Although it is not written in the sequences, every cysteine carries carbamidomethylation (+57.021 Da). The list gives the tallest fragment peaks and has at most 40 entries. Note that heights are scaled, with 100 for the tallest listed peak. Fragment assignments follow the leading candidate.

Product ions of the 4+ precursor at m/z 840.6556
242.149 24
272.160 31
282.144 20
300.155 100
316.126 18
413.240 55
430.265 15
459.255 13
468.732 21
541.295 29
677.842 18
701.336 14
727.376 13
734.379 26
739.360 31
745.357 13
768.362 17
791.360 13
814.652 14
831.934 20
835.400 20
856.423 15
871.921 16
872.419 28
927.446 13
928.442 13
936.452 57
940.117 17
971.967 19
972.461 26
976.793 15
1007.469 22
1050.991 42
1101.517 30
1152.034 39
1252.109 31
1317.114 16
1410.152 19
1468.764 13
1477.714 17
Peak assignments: no assignments
Candidate sequences: unknown

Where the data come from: The biological source of the sample is Homo sapiens. Instrument for these spectra: Q Exactive.